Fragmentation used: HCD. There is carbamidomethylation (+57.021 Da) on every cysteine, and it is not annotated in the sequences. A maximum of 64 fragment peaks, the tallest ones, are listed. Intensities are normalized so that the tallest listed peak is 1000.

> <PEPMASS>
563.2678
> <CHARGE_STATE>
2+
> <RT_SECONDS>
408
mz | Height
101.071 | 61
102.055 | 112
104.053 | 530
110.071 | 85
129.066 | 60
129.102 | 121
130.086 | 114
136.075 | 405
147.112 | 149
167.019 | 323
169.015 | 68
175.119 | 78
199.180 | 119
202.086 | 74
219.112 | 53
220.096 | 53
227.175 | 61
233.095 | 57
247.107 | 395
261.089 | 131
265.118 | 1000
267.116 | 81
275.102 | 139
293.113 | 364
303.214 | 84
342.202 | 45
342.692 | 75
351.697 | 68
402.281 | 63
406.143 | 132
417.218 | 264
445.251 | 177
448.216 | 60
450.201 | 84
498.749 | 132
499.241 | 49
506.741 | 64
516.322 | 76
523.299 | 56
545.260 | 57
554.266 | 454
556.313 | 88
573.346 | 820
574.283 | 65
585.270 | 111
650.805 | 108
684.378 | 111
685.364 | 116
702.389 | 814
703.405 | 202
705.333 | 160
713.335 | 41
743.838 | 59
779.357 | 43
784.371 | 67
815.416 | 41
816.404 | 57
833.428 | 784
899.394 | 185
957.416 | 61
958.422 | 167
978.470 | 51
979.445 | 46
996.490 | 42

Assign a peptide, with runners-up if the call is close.
EYMEGNVRK
Match probability: 0.90

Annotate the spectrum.
102.055	a1+
104.053	Imm-M
129.102	y1-H2O+
130.086	y1-NH3+
136.075	Imm-Y
147.112	y1+
233.095	int(ME-CO)
261.089	int(ME)
265.118	a2+
275.102	b2-H2O+
293.113	b2+
303.214	y2+
342.692	y6-H2O++
351.697	y6++
402.281	y3+
406.143	b3-H2O+
417.218	y7++
498.749	y8++
516.322	y4+
554.266	parent-H2O++
556.313	y5-NH3+
573.346	y5+
684.378	y6-H2O+
685.364	y6-NH3+
702.389	y6+
815.416	y7-H2O+
816.404	y7-NH3+
833.428	y7+
996.490	y8+

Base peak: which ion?
m/z 265.118 is due to a2+, that is, the first 2 residues (EY), charge 1+, minus CO.

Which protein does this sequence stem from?
Aminopeptidase N (ANPEP, P15144), residues 197 to 205.

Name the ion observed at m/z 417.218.
m/z: 417.218 | Ion: y7++ | Description: the last 7 residues (MEGNVRK), charge 2+